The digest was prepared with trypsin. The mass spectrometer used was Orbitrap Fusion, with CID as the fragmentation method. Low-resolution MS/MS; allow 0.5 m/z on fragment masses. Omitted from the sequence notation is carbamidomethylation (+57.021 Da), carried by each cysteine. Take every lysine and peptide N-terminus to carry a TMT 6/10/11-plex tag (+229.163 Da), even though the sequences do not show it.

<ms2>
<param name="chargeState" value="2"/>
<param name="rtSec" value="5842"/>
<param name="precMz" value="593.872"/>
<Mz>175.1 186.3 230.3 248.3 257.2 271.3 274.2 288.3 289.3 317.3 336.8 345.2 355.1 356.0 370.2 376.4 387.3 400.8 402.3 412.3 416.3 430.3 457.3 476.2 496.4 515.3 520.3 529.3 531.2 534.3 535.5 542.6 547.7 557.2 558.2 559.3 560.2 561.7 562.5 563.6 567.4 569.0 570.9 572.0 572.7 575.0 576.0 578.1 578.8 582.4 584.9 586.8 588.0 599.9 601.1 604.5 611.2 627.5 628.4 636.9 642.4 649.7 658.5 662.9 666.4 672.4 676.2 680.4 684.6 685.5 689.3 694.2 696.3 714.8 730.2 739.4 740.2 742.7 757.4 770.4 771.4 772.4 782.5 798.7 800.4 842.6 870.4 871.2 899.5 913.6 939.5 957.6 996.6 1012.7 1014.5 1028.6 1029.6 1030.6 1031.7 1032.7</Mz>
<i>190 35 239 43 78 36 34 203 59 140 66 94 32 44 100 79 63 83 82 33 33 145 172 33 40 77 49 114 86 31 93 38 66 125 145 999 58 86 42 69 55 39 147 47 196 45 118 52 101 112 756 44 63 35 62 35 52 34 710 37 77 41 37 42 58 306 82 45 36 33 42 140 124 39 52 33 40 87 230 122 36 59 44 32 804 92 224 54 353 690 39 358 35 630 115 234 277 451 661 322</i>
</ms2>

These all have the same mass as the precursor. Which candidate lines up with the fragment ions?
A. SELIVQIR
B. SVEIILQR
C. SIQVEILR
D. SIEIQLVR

D (SIEIQLVR). A count of matched b and y ions gives 12 for A, 9 for B, 9 for C and 14 for D.

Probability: 0.99
Annotated peaks: y1 = 175.1, y2-NH3 = 257.2, y2 = 274.2, b1 = 317.3, y3-NH3 or y6-H2O++ = 370.2, y3 = 387.3, a2 = 402.3, b2-H2O = 412.3, b2 = 430.3, y4 = 515.3, a3 = 531.2, b3 = 559.3, b3 M+1 = 560.2, parent-H2O++ = 584.9, y5 = 628.4, b4 = 672.4, y6-H2O = 739.4, y6 = 757.4, b5-H2O = 782.5, b5 = 800.4, y7 = 870.4, y7 M+1 = 871.2, b6 = 913.6, b7 = 1012.7